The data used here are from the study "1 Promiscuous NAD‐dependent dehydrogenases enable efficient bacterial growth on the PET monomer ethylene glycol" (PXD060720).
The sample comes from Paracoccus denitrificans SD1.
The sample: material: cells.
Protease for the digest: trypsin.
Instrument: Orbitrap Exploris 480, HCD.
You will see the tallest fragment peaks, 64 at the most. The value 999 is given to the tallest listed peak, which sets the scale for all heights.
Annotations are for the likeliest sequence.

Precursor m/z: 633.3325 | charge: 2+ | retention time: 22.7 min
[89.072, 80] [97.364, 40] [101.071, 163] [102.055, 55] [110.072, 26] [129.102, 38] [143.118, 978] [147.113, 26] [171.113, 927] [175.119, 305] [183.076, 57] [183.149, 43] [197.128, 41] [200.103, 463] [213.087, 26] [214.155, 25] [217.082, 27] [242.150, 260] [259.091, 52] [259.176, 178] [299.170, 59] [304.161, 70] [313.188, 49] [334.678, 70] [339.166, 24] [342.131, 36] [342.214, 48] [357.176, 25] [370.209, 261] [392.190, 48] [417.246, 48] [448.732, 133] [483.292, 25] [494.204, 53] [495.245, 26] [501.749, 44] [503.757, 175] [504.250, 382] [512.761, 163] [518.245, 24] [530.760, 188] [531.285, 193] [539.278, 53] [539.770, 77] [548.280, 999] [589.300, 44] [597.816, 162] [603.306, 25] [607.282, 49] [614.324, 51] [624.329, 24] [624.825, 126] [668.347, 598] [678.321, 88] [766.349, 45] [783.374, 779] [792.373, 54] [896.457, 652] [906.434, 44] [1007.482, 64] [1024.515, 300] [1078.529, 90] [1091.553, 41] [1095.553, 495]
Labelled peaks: 175.119 y1; 304.161 y2; 417.246 y3; 531.285 y4; 668.347 y5; 334.678 y5++; 783.374 y6; 392.190 y6++; 896.457 y7; 448.732 y7++; 1024.515 y8; 512.761 y8++; 1095.553 y9; 548.280 y9++; 597.816 y10++; 171.113 b2; 242.150 b3; 370.209 b4; 483.292 b5; 1091.553 b10; 766.349 y6-NH3; 1007.482 y8-NH3; 503.757 y8-H2O++; 504.250 y8-NH3++; 1078.529 y9-NH3; 539.278 y9-H2O++; 539.770 y9-NH3++; 589.300 y10-NH3++; 143.118 a2; 214.155 a3; 342.214 a4; 624.329 p-H2O++; 624.825 p-NH3++; 200.103 internal AQ; 299.170 internal VAQ; 313.188 internal AQI; 357.176 internal QID; 101.071 Imm-Q; 102.055 Imm-E; 110.072 Imm-H
Leading candidate: AVAQIDHNLER
Confidence: 0.99
Molecular formula: C53H88N18O18
Intensity explained: 88%
Bond coverage: 10 of 10